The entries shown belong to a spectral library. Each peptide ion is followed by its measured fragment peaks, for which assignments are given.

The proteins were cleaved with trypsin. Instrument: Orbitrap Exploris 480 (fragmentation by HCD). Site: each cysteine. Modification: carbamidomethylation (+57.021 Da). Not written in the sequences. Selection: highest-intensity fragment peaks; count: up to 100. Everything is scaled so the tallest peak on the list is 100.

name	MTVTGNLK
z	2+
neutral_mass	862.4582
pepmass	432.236
Mass & Relative & label \\
101.071 & 3 &  \\
102.055 & 3 &  \\
104.053 & 74 & M immonium \\
110.072 & 7 &  \\
112.077 & 3 &  \\
112.087 & 3 &  \\
120.081 & 10 &  \\
127.051 & 5 &  \\
129.102 & 23 & y1-H2O \\
130.087 & 4 & y1-NH3 \\
136.076 & 11 &  \\
138.055 & 5 &  \\
143.118 & 4 &  \\
147.113 & 13 & y1 \\
155.046 & 4 &  \\
155.082 & 2 &  \\
155.120 & 2 &  \\
157.097 & 3 &  \\
157.135 & 6 &  \\
158.093 & 4 &  \\
160.079 & 53 &  \\
166.087 & 3 &  \\
171.149 & 3 &  \\
172.072 & 22 & internal-GN \\
173.128 & 12 & internal-TV-CO \\
175.119 & 18 &  \\
177.104 & 3 &  \\
183.114 & 5 & internal-TV-H2O \\
185.130 & 3 &  \\
185.165 & 4 &  \\
186.088 & 4 &  \\
197.131 & 3 &  \\
199.181 & 8 &  \\
201.124 & 9 & internal-TV \\
205.100 & 49 & a2 \\
208.953 & 3 &  \\
213.161 & 3 &  \\
215.085 & 23 & b2-H2O \\
215.108 & 2 &  \\
219.081 & 3 &  \\
226.119 & 3 &  \\
227.174 & 2 &  \\
229.130 & 2 &  \\
232.139 & 11 &  \\
233.095 & 35 & b2 \\
247.112 & 3 &  \\
249.162 & 5 &  \\
254.115 & 4 &  \\
260.199 & 6 & y2 \\
271.141 & 4 &  \\
273.117 & 8 & internal-TGN \\
309.158 & 5 &  \\
313.705 & 3 &  \\
314.153 & 8 & b3-H2O \\
343.021 & 3 &  \\
345.225 & 10 &  \\
359.031 & 3 &  \\
360.031 & 4 &  \\
361.026 & 17 &  \\
372.191 & 4 & internal-VTGN \\
373.220 & 3 &  \\
374.244 & 3 & y3 \\
386.206 & 6 & internal-TGNL \\
390.724 & 4 &  \\
399.733 & 3 &  \\
401.150 & 2 &  \\
402.249 & 3 &  \\
414.218 & 5 &  \\
422.731 & 2 &  \\
423.232 & 5 & parent-H2O^2 \\
444.291 & 19 &  \\
457.280 & 4 &  \\
468.247 & 3 &  \\
485.275 & 4 &  \\
502.264 & 4 &  \\
515.284 & 3 & y5-NH3 \\
521.240 & 2 &  \\
527.330 & 11 &  \\
532.308 & 75 & y5 \\
572.327 & 3 &  \\
586.326 & 7 &  \\
591.329 & 14 &  \\
613.366 & 3 & y6-H2O \\
614.359 & 3 &  \\
626.405 & 5 &  \\
631.377 & 100 & y6 \\
637.273 & 6 &  \\
641.347 & 2 &  \\
644.375 & 9 &  \\
679.323 & 3 &  \\
686.368 & 3 &  \\
688.350 & 3 &  \\
690.406 & 5 &  \\
714.426 & 5 &  \\
731.382 & 2 &  \\
732.425 & 89 & y7 \\
742.406 & 12 &  \\
748.396 & 4 &  \\
749.394 & 5 &  \\
750.370 & 7 &  \\
Confidence in the match: confident

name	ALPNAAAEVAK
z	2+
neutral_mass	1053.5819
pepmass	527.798
Mass & Relative & label \\
101.071 & 4 &  \\
102.055 & 4 & E immonium \\
110.071 & 12 &  \\
115.087 & 4 &  \\
120.081 & 12 &  \\
129.102 & 23 & y1-H2O \\
130.086 & 5 & y1-NH3 \\
136.076 & 39 &  \\
143.082 & 4 &  \\
147.113 & 15 & y1 \\
157.134 & 32 & a2 \\
169.133 & 4 &  \\
171.149 & 11 &  \\
173.128 & 12 &  \\
175.119 & 17 &  \\
185.092 & 5 &  \\
185.128 & 13 & b2 \\
187.143 & 5 &  \\
188.103 & 4 &  \\
197.128 & 3 &  \\
199.145 & 5 &  \\
199.180 & 6 &  \\
200.139 & 3 & y2-H2O \\
201.123 & 9 & y2-NH3 \\
204.135 & 5 &  \\
212.103 & 13 &  \\
215.138 & 4 &  \\
216.098 & 6 &  \\
218.150 & 6 & y2 \\
223.155 & 10 &  \\
229.117 & 4 &  \\
232.141 & 3 &  \\
235.144 & 37 &  \\
244.165 & 3 &  \\
251.150 & 8 &  \\
253.092 & 9 &  \\
262.086 & 4 &  \\
263.139 & 8 &  \\
283.140 & 5 & internal-PNA \\
300.156 & 6 & internal-AEV \\
301.187 & 100 &  \\
313.152 & 5 &  \\
339.172 & 7 &  \\
378.167 & 5 &  \\
426.222 & 4 &  \\
427.222 & 10 & y9-NH3^2 \\
427.703 & 4 &  \\
435.737 & 55 & y9^2 \\
458.237 & 3 &  \\
466.244 & 4 &  \\
479.250 & 4 &  \\
492.267 & 4 &  \\
495.779 & 8 &  \\
496.273 & 4 &  \\
517.299 & 7 & y5 \\
518.773 & 4 &  \\
535.315 & 4 &  \\
544.329 & 3 &  \\
554.252 & 4 & internal-PNAAAE \\
577.813 & 4 &  \\
580.285 & 4 &  \\
582.253 & 3 &  \\
588.335 & 8 & y6 \\
609.280 & 4 &  \\
614.362 & 5 &  \\
628.339 & 4 &  \\
629.320 & 6 &  \\
642.332 & 4 &  \\
653.329 & 5 &  \\
659.373 & 17 & y7 \\
660.394 & 5 &  \\
666.360 & 5 &  \\
677.337 & 49 &  \\
680.358 & 5 &  \\
691.865 & 4 &  \\
698.332 & 6 &  \\
701.850 & 5 &  \\
707.387 & 4 &  \\
710.307 & 6 &  \\
724.360 & 5 &  \\
725.394 & 25 &  \\
733.854 & 6 &  \\
735.383 & 7 &  \\
756.378 & 4 &  \\
773.415 & 20 & y8 \\
792.363 & 27 &  \\
793.355 & 10 &  \\
801.446 & 10 &  \\
803.386 & 4 &  \\
822.430 & 4 &  \\
838.405 & 5 &  \\
841.348 & 12 &  \\
853.409 & 4 &  \\
854.413 & 5 &  \\
855.427 & 11 &  \\
870.467 & 29 & y9 \\
891.445 & 5 &  \\
909.463 & 4 &  \\
942.400 & 8 &  \\
957.501 & 3 &  \\
Confidence in the match: confident

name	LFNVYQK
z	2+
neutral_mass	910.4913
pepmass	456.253
Mass & Relative & label \\
101.071 & 72 & Q immonium \\
102.055 & 9 &  \\
105.066 & 30 &  \\
110.071 & 40 &  \\
113.071 & 32 &  \\
115.050 & 7 &  \\
120.081 & 39 & F immonium \\
129.102 & 74 & y1-H2O \\
130.086 & 50 & y1-NH3 \\
131.081 & 100 &  \\
136.076 & 12 & Y immonium \\
141.066 & 16 &  \\
143.081 & 5 &  \\
147.113 & 85 & y1 \\
157.097 & 5 &  \\
158.093 & 5 &  \\
159.076 & 71 &  \\
173.091 & 6 &  \\
175.106 & 6 &  \\
175.122 & 5 &  \\
181.061 & 14 &  \\
184.107 & 5 &  \\
185.092 & 18 &  \\
186.124 & 6 &  \\
187.144 & 10 &  \\
188.102 & 5 &  \\
198.087 & 4 &  \\
200.139 & 13 &  \\
201.086 & 5 &  \\
201.122 & 7 &  \\
202.119 & 6 &  \\
203.102 & 8 &  \\
212.105 & 6 &  \\
213.087 & 6 &  \\
214.119 & 7 &  \\
216.097 & 36 &  \\
218.149 & 46 &  \\
226.081 & 5 &  \\
230.113 & 10 &  \\
233.164 & 39 & a2 \\
251.148 & 7 &  \\
253.093 & 9 &  \\
258.145 & 5 & y2-NH3 \\
261.160 & 11 & b2 \\
269.123 & 9 &  \\
272.170 & 5 &  \\
274.190 & 6 &  \\
275.171 & 6 & y2 \\
287.098 & 7 &  \\
289.187 & 49 &  \\
292.126 & 5 &  \\
352.200 & 5 &  \\
366.176 & 7 &  \\
384.223 & 14 &  \\
400.185 & 7 &  \\
402.270 & 13 &  \\
421.256 & 7 &  \\
422.260 & 9 &  \\
438.234 & 8 & y3 \\
440.761 & 6 &  \\
479.263 & 12 &  \\
491.288 & 14 &  \\
493.297 & 7 &  \\
515.356 & 17 &  \\
520.277 & 6 & y4-NH3 \\
532.811 & 5 &  \\
536.283 & 5 &  \\
537.300 & 6 & y4 \\
541.813 & 31 &  \\
550.291 & 7 &  \\
551.269 & 5 &  \\
568.277 & 8 &  \\
587.831 & 6 &  \\
588.318 & 7 &  \\
596.838 & 10 &  \\
597.330 & 25 &  \\
621.335 & 10 &  \\
622.838 & 5 &  \\
630.382 & 47 &  \\
640.353 & 8 &  \\
641.307 & 5 &  \\
649.357 & 13 &  \\
651.344 & 35 & y5 \\
663.382 & 4 &  \\
667.357 & 7 &  \\
679.305 & 16 &  \\
681.358 & 8 &  \\
734.417 & 5 &  \\
764.406 & 6 &  \\
767.440 & 73 &  \\
791.409 & 6 &  \\
792.390 & 18 &  \\
794.440 & 15 &  \\
798.410 & 27 & y6 \\
809.413 & 5 &  \\
865.484 & 7 &  \\
880.521 & 31 &  \\
896.446 & 9 &  \\
905.476 & 17 &  \\
936.516 & 11 &  \\
Confidence in the match: confident

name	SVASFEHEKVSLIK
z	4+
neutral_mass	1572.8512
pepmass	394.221
Mass & Relative & label \\
101.071 & 9 &  \\
102.055 & 6 & E immonium \\
104.053 & 5 &  \\
110.071 & 11 & H immonium \\
113.071 & 6 &  \\
114.092 & 6 &  \\
120.081 & 57 & F immonium \\
129.066 & 4 &  \\
129.102 & 24 & y1-H2O \\
130.086 & 13 & y1-NH3 \\
131.082 & 16 &  \\
136.076 & 9 &  \\
141.066 & 3 &  \\
141.102 & 3 &  \\
142.124 & 5 &  \\
143.118 & 10 &  \\
147.113 & 19 & y1 \\
157.097 & 11 &  \\
157.133 & 34 &  \\
158.092 & 8 &  \\
159.077 & 14 &  \\
159.113 & 100 & a2 \\
169.098 & 3 & b2-H2O \\
169.134 & 4 &  \\
171.113 & 8 &  \\
173.128 & 15 &  \\
175.119 & 26 &  \\
183.114 & 4 &  \\
183.149 & 3 &  \\
185.128 & 14 &  \\
185.165 & 3 &  \\
186.088 & 4 &  \\
187.073 & 3 &  \\
187.108 & 16 & b2 \\
187.144 & 17 & y3^2 \\
197.129 & 6 &  \\
199.181 & 7 &  \\
200.140 & 6 &  \\
201.123 & 12 &  \\
205.098 & 3 &  \\
207.114 & 5 &  \\
215.139 & 15 &  \\
221.129 & 4 &  \\
228.134 & 8 &  \\
233.166 & 6 &  \\
235.107 & 3 &  \\
237.627 & 3 &  \\
260.198 & 8 & y2 \\
267.110 & 3 &  \\
274.189 & 3 &  \\
288.204 & 4 &  \\
290.147 & 6 &  \\
292.681 & 5 &  \\
294.145 & 2 &  \\
338.184 & 3 &  \\
343.206 & 4 &  \\
345.223 & 10 &  \\
359.190 & 3 &  \\
375.235 & 3 &  \\
377.199 & 5 &  \\
387.199 & 3 &  \\
405.178 & 3 &  \\
419.245 & 2 &  \\
446.272 & 14 &  \\
458.309 & 12 &  \\
460.315 & 5 & y4 \\
472.256 & 6 &  \\
474.310 & 11 &  \\
477.292 & 7 & y8^2 \\
490.282 & 10 &  \\
516.259 & 9 &  \\
519.215 & 21 &  \\
528.278 & 11 &  \\
529.775 & 3 &  \\
532.814 & 3 & y9-H2O^2 \\
538.275 & 6 &  \\
541.815 & 4 & y9^2 \\
545.281 & 3 &  \\
555.238 & 5 &  \\
559.349 & 17 &  \\
560.365 & 7 &  \\
561.293 & 11 &  \\
568.302 & 4 &  \\
573.335 & 34 &  \\
585.336 & 9 &  \\
586.306 & 8 &  \\
588.328 & 4 &  \\
602.365 & 34 &  \\
615.349 & 13 & y10^2 \\
632.298 & 15 &  \\
639.316 & 5 &  \\
641.357 & 10 &  \\
658.864 & 20 & y11^2 \\
673.403 & 7 &  \\
674.385 & 32 &  \\
684.379 & 8 &  \\
689.321 & 54 &  \\
715.448 & 2 &  \\
816.528 & 5 & y7 \\
1170.622 & 3 &  \\
Confidence in the match: confident